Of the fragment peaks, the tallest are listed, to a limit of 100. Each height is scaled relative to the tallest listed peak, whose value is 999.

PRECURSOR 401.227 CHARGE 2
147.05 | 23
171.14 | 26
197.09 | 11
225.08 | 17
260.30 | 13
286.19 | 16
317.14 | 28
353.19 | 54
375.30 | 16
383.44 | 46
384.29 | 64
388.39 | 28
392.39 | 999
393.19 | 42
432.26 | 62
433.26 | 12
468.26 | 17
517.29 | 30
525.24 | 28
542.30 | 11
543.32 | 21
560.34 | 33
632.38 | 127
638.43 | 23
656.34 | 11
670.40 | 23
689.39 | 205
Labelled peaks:
y1 +K 147.05
y2 +L 260.30
y3 +G 317.14
y4 +D 432.26
y5 +Q 560.34
y5-NH3 543.32
b3-NH3 353.19
b5-NH3 525.24
b6-NH3 638.43
precursor-H2O++ 392.39
y4 isotope 433.26
Call: QLQDGLK, probability 0.70; else QIQDGIK, probability 0.30
Observed mass: 800.439 Da

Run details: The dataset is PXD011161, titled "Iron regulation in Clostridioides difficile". The sample was prepared from Clostridioides difficile 050-P50-2011. Sample details: material: cells (cytoplasmic proteome); genotype: wild type; treatment: high iron; dose: 15 µM iron; time: exponential growth phase; medium: Clostridium difficile minimal medium (CDMM). The sample was digested using trypsin. These are CID spectra acquired on LTQ Orbitrap Elite. Low-resolution MS/MS; allow 0.5 m/z on fragment masses.